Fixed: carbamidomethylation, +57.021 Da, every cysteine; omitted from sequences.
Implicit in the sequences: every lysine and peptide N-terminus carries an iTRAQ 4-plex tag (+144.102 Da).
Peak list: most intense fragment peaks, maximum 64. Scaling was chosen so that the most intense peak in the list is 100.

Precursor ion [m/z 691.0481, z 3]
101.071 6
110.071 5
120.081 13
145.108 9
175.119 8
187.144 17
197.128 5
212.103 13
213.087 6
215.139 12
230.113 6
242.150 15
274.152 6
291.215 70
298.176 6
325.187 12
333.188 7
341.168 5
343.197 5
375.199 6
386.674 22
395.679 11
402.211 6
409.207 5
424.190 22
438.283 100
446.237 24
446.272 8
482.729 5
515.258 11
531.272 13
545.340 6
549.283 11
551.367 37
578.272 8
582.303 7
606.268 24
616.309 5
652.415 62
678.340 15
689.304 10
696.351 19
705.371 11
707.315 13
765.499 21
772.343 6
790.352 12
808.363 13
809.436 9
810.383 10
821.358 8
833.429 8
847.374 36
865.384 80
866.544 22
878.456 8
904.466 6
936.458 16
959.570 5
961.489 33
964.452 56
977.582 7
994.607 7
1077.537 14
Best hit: ETACTTGVLQTLTLFK
Reliability: 0.99
Mods: only the fixed ones; Mass error: -2.4 ppm; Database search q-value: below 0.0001; Neutral mass: 2070.122 Da
Peaks accounted for: 101.071: Imm-Q | 120.081: Imm-F | 145.108: intact tag | 187.144: TL-CO internal | 197.128: TL-H2O internal | 212.103: QT-H2O internal | 215.139: TL internal | 230.113: QT internal | 242.150: LQ internal | 274.152: b(1)+ | 291.215: y(1)+ | 325.187: LQT-H2O internal | 343.197: LQT internal | 375.199: b(2)+ | 438.283: y(2)+ | 446.237: b(3)+ | 545.340: y(8)-H2O++ | 551.367: y(3)+ | 578.272: a(4)+ | 606.268: b(4)+ | 652.415: y(4)+ | 689.304: b(5)-H2O+ | 707.315: b(5)+ | 765.499: y(5)+ | 790.352: b(6)-H2O+ | 808.363: b(6)+ | 847.374: b(7)-H2O+ | 865.384: b(7)+ | 866.544: y(6)+ | 936.458: a(8)+ | 964.452: b(8)+ | 977.582: y(7)-NH3+ | 994.607: y(7)+ | 1077.537: b(9)+

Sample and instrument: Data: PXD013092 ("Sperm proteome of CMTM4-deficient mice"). Material from Mus musculus was analysed. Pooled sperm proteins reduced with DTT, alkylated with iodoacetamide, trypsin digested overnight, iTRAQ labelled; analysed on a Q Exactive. Experimental condition: material: sperm; itraq mix: Cmtm4 knockout and wild type. The peptides result from digestion with trypsin. Measurements were performed with Q Exactive as the instrument.